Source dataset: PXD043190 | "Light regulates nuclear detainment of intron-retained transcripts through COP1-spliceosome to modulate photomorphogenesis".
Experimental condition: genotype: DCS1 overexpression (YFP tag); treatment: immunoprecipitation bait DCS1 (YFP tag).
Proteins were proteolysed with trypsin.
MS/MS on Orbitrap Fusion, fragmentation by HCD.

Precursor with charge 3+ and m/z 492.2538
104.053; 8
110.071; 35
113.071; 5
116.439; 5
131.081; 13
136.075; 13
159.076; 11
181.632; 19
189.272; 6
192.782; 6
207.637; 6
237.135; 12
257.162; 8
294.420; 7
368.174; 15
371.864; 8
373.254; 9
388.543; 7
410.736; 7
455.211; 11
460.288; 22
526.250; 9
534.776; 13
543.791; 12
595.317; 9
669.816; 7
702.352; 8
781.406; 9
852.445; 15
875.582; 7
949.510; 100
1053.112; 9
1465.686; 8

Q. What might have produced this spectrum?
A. ASMVHPATGYSVVR
Estimated probability: 0.99

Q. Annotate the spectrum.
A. 373.254 is y_3 | 460.288 is y_4 | 781.406 is y_7 | 852.445 is y_8 | 949.510 is y_9 | 543.791 is y_10^2+ | 702.352 is y_13^2+ | 159.076 is b_2 | 526.250 is b_5 | 257.162 is y_2-NH3 | 534.776 is y_10-H2O^2+ | 131.081 is a_2 | 237.135 is VH internal | 368.174 is MVH internal | 104.053 is M immonium | 110.071 is H immonium | 136.075 is Y immonium